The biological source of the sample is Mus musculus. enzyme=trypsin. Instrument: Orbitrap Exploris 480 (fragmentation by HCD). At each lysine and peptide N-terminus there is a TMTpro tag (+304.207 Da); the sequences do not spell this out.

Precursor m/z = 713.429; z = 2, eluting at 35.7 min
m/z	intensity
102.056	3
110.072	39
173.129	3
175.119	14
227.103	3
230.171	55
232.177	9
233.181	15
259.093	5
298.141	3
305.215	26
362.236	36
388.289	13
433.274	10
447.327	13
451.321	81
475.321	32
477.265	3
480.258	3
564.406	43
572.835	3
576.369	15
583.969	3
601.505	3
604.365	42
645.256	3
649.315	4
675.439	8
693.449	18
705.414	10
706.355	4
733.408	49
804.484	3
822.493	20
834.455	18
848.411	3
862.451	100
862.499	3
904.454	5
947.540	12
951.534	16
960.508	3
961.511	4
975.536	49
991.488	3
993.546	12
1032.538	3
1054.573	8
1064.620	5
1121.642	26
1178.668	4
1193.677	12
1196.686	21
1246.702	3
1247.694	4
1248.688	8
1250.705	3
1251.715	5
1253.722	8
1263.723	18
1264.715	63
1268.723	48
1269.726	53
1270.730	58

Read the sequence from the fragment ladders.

The 2+ precursor ion, m/z 713.429, has neutral mass 1424.843 Da.

y series, C-terminal end first, starting from the mass of water plus a proton (19.018):
y1 451.321: +432.303 = K(+304.21)
y2 564.406: +113.085 = L/I
y3 693.449: +129.043 = E
y4 822.493: +129.044 = E
y5 951.534: +129.041 = E
y6 1064.620: +113.086 = L/I
Delta (MH+ - last y): 361.23 = G with the terminal +304.21

Starting from a proton (1.007), the b series reads from the N-terminus:
b1 362.236: +361.229 = G with the terminal +304.21
b2 475.321: +113.085 = L/I
b3 604.365: +129.044 = E
b4 733.408: +129.043 = E
b5 862.451: +129.043 = E
b6 975.536: +113.085 = L/I
The gap from the last b ion to the whole peptide (MH+, less water) is 432.30, which corresponds to K(+304.21)

So the match is GLEEELK, and its mass works out to 1424.837 Da. Caveat: nothing in these steps tells L from I.

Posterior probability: 90%
Runners-up: GIEEELK (confidence 10%)
Annotated peaks (top candidate):
- 451.321: y1
- 564.406: y2
- 693.449: y3
- 822.493: y4
- 951.534: y5
- 1064.620: y6
- 362.236: b1
- 475.321: b2
- 604.365: b3
- 733.408: b4
- 862.451: b5
- 975.536: b6
- 675.439: y3-H2O
- 804.484: y4-H2O
- 447.327: a2
- 576.369: a3
- 705.414: a4
- 834.455: a5
- 947.540: a6
- 259.093: internal EE
- 102.056: Imm-E
- 305.215: cleaved tag